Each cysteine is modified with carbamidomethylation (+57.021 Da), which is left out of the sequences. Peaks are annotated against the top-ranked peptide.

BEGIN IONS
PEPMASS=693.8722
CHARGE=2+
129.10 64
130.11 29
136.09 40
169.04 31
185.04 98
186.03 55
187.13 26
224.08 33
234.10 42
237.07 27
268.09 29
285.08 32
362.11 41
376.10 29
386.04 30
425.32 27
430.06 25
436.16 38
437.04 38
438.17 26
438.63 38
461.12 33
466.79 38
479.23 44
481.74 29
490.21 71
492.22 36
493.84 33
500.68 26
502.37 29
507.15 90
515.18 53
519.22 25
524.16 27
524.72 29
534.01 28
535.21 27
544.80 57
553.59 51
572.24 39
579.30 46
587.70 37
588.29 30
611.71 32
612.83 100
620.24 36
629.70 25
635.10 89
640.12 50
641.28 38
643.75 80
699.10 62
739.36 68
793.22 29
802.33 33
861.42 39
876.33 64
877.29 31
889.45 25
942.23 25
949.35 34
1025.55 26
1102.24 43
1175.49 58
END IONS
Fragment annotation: y2 +SK 234.10, y4 +GA 362.11, y6 +YD 640.12, y7 +V 739.36, y8 +H 876.33, y8^2 438.63, y11^2 +GQI 587.70, b9 1025.55, a2 185.04, immonium Y 136.09, y8 iso1 877.29
Likeliest peptide: IVGQIHVYDGASK
Assignment confidence: near certain
PTMs: none
Precursor error: -0.3 ppm
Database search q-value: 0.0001
From protein: Cob(I)yrinic acid a,c-diamide adenosyltransferase (Tery_4685, Q10VS5)
Location: 18-30
Observed mass: 1385.730 Da

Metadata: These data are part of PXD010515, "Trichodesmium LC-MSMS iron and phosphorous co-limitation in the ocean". Organism of origin: Trichodesmium erythraeum IMS101. The sample: strain: IMS101. The protease here was trypsin. Instrument of acquisition: Orbitrap Fusion. Expect fragment mass errors of up to 0.5 m/z.